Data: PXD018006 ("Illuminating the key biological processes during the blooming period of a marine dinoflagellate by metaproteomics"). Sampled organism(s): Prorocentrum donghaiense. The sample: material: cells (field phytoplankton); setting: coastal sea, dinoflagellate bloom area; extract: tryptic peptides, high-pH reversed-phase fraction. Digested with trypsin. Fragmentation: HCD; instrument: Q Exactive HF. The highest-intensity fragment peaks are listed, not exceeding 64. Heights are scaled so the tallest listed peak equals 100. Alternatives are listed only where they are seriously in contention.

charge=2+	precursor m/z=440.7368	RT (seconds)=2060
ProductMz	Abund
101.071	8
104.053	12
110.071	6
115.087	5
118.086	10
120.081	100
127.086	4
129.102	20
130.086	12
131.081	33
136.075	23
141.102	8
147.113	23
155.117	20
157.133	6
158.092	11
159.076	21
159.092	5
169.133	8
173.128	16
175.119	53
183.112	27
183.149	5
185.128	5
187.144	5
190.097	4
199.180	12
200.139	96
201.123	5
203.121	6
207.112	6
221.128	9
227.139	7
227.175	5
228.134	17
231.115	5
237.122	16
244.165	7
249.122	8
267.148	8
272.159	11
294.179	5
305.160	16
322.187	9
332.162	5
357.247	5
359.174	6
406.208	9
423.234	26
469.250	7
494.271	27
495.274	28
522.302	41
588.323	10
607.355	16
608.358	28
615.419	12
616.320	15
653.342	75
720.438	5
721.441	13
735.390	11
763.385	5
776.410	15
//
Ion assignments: 175.12 -> y(1) | 522.30 -> y(4) | 653.34 -> y(5) | 228.13 -> b(2) | 359.17 -> b(3) | 158.09 -> y(1)-NH3 | 200.14 -> a(2) | 332.16 -> int LMS | 104.05 -> imm(M) | 120.08 -> imm(F)
Plausible peptides: {"[Carbamyl]-ALMSFLR": "50%", "VQMSFLR": "20%"}
Precursor neutral mass: 879.459 Da